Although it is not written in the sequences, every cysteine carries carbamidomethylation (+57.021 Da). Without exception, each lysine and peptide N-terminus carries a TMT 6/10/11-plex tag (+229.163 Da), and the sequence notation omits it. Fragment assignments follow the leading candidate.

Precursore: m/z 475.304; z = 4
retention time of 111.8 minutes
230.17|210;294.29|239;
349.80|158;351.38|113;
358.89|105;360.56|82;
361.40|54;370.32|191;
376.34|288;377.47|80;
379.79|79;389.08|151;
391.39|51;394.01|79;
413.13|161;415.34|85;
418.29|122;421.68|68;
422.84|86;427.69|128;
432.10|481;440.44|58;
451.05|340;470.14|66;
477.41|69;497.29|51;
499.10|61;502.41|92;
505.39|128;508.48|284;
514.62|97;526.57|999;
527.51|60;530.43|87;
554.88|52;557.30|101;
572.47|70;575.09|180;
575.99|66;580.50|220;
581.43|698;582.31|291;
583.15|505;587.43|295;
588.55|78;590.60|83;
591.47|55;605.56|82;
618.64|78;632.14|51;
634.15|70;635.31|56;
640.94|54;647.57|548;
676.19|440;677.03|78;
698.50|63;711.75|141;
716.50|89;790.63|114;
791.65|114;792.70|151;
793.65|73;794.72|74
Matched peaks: 376.34 y1; 377.47 y1 isotope; 432.10 b7+++; 451.05 b8+++; 477.41 y2; 526.57 b5++; 530.43 y3-H2O; 583.15 b6++; 587.43 b1; 588.55 b1 isotope; 605.56 y4; 647.57 b7++; 676.19 b8++; 711.75 b9++
Ranking:
* KHTLIIEGATK [99%]
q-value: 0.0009; Source protein: Myosin-binding protein C, slow-type (Mybpc1, A0A571BEN1); Protein positions: 384-394; Residues whose order the peaks leave open: H2-I5

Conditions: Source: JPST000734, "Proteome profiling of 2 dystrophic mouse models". The sample was taken from Mus musculus. Experimental condition: strain: C57BL/6 background; material: tibialis anterior muscle; health: mixed: healthy and Duchenne muscular dystrophy models; time: 16 weeks of age; multiplexed genotypes: wild type, mdx, mdx52 (3 mice each). Protein digestion was performed with trypsin. Spectra were recorded on Q Exactive using CID fragmentation. Fragment tolerance: 0.5 m/z.